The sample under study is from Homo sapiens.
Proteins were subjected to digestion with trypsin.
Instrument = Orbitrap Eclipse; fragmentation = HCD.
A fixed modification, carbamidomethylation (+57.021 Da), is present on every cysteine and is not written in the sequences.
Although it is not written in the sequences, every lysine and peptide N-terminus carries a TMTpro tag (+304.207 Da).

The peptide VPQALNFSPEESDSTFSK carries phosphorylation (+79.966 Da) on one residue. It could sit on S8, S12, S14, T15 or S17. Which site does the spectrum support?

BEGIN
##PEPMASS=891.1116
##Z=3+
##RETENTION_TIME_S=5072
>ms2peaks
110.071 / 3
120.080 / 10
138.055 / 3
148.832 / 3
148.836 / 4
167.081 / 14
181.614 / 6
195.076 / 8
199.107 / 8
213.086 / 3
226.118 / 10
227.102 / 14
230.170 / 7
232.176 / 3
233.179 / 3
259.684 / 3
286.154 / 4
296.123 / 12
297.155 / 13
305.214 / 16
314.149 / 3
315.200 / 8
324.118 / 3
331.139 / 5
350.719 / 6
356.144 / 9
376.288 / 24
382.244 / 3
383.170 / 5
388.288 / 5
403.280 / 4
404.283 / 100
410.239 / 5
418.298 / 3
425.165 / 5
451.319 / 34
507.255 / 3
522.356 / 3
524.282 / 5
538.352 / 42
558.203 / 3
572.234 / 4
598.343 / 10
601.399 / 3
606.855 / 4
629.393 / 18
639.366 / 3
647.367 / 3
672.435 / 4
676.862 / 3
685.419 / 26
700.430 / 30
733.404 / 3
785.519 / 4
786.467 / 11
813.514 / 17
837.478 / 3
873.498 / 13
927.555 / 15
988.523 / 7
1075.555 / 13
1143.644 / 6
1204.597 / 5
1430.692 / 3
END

The site that agrees with y7 at 1075.555, y8 at 1204.597 and y10 at 1430.692 is S8 and not S12. ion(s): y5 at 873.498, y6 at 988.523 and y7 at 1075.555 | fits: S8 | does not fit: S14. Take y4 at 786.467, y5 at 873.498 and y7 at 1075.555: this evidence fits S8 and not T15. Site: S8. Peptide: VPQALNFS[+79.9663]PEESDSTFSK.

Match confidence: 0.99
Fragment assignments: 120.080 = immonium F; 199.107 = PE-CO internal; 226.118 = PQ internal; 227.102 = PE internal; 297.155 = PQA internal; 305.214 = tag ion; 356.144 = PEE internal; 376.288 = a1; 404.283 = b1; 410.239 = PQAL internal; 451.319 = y1; 524.282 = PQALN internal; 538.352 = y2; 558.203 = PEESD internal; 601.399 = a3; 629.393 = b3; 672.435 = a4; 685.419 = y3; 700.430 = b4; 785.519 = a5; 786.467 = y4; 813.514 = b5; 873.498 = y5; 927.555 = b6; 988.523 = y6; 1075.555 = y7; 1143.644 = b8-H3PO4; 1204.597 = y8; 1430.692 = y10